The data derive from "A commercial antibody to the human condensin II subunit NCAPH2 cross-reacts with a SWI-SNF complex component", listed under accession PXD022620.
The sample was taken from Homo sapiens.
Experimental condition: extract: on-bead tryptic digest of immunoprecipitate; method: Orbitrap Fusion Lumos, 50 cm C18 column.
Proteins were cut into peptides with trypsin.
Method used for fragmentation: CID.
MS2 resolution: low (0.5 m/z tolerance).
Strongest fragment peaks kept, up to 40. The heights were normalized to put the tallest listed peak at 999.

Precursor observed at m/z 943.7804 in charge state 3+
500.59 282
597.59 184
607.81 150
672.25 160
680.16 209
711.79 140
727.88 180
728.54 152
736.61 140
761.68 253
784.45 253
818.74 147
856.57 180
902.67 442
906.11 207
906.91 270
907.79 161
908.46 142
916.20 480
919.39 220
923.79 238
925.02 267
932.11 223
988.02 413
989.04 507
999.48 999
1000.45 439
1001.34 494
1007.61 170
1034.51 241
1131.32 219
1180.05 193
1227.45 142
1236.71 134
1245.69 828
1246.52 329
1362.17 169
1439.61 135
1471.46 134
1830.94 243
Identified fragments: y8++ 500.59 | y11++ or b11++ 680.16 | b12++ or y12++ 736.61 | b6 761.68 | y7 902.67 | b15++ 916.20 | b8 919.39 | y8 999.48 | y8 13C 1000.45 | y10 1245.69 | y10 13C 1246.52 | b15 1830.94
Call: FNKDQQSAFYEILN[+0.9840]MPNLNEEQR
Estimated probability: 0.20
Could also be: FNKDQQSAFYEILNMPNLN[+0.9840]EEQR - 0.05; FNKDQQSAFYEILNMPN[+0.9840]LNEEQR - 0.05; other - 0.70
The fragments leave the site open.
Precursor neutral mass: 2828.319 Da